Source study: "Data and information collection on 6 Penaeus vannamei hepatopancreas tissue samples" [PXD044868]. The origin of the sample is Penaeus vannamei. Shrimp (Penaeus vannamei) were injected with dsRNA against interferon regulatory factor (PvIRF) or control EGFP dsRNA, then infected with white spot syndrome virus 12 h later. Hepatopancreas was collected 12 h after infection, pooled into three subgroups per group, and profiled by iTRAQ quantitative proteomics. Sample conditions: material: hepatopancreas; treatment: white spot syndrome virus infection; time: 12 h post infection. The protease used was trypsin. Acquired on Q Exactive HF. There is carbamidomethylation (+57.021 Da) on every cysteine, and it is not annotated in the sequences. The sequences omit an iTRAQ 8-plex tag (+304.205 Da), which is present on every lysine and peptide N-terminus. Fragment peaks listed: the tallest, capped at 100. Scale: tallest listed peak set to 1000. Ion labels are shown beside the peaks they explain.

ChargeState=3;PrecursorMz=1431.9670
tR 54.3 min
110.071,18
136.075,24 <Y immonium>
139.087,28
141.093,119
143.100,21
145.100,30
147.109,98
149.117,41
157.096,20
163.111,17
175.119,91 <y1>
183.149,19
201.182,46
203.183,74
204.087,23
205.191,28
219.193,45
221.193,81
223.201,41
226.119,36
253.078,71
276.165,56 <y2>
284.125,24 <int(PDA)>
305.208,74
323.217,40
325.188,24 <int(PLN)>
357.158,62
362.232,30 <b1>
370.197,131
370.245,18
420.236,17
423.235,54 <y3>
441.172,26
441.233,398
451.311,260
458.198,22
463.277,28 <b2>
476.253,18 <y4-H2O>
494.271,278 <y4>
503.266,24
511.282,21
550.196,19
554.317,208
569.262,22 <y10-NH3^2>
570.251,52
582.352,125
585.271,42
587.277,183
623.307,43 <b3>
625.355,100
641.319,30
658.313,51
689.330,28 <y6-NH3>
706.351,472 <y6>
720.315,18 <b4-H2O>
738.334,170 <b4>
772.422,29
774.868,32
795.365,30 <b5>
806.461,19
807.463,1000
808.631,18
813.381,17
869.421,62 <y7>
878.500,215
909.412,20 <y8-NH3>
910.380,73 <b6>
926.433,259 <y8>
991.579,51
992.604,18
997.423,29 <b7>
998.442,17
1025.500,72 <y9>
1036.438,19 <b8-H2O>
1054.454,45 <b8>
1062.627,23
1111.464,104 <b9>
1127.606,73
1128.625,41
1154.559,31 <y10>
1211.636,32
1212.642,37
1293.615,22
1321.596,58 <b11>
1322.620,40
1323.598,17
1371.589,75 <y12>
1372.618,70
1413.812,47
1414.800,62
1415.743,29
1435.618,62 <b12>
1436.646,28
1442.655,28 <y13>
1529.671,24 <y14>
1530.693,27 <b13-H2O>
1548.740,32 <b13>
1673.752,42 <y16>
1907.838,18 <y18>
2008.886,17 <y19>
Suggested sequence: GTCN[Deamidated]GDSGGPLNLN[Deamidated]GMTYGITSFGSSAGCEVGYPDAFTR
Probability correct: 0.85
Could also be: GTCN[Deamidated]GDSGGPLNLNGMTYGITSFGSSAGCEVGYPDAFTR with an M+1 precursor (prob. 0.10)
The extra dalton could be deamidation or an isotope peak.
Modifications: deamidation on N4 and deamidation on N14
Monoisotopic mass: 4292.8880 Da
Mass error: -2.0 ppm
Intensity explained: 35%
Backbone bonds with an ion: 27 of 38
Taxon: Penaeus vannamei
Observed mass: 4292.879 Da
Order taken from the database: P10-L11, N14-I20, S22-F23, G24-S25, G28-C29, P34-D35